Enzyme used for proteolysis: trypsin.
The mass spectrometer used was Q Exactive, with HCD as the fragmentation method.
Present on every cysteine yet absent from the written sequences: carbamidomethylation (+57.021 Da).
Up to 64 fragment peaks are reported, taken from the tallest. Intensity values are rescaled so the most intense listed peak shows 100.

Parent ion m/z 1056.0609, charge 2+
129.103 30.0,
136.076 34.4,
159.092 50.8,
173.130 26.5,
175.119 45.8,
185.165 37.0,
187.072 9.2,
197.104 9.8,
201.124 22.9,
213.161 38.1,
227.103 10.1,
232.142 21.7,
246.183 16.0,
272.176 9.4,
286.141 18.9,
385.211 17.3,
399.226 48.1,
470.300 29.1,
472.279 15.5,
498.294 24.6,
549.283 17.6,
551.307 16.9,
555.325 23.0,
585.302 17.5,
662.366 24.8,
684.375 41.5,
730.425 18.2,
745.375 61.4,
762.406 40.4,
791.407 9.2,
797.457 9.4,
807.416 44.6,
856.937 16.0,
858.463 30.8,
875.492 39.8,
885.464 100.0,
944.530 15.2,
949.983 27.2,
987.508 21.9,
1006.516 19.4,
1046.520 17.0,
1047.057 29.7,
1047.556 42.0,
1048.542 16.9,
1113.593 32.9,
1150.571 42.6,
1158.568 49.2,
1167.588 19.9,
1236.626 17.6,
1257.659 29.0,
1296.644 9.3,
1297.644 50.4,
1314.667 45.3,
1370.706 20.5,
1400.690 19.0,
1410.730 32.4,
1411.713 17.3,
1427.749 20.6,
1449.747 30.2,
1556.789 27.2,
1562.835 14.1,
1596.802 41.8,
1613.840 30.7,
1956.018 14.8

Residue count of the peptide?
17 residues long.

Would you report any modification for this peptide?
No, none.

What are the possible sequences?
VLEGVWIFYELPNYRGR
Posterior probability: 99%
Alternatives: none found

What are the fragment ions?
136.076 [imm(Y)] | 159.092 [imm(W)] | 175.119 [y1] | 185.165 [a2] | 187.072 [int(EG)] | 213.161 [b2] | 232.142 [y2] | 286.141 [int(EGV)] | 399.226 [b4] | 470.300 [a5] | 498.294 [b5] | 551.307 [y4] | 684.375 [b6] | 745.375 [y6-NH3] | 762.406 [y6] | 797.457 [b7] | 807.416 [y12^2+] | 858.463 [y7-NH3] | 875.492 [y7] | 885.464 [y14^2+] | 944.530 [b8] | 949.983 [y15^2+] | 987.508 [y8-NH3] | 1006.516 [y16^2+] | 1047.057 [precursor-H2O^2+] | 1047.556 [precursor-NH3^2+] | 1150.571 [y9-NH3] | 1167.588 [y9] | 1236.626 [b10] | 1296.644 [y10-H2O] | 1297.644 [y10-NH3] | 1314.667 [y10] | 1410.730 [y11-NH3] | 1427.749 [y11] | 1596.802 [y12-NH3] | 1613.840 [y12]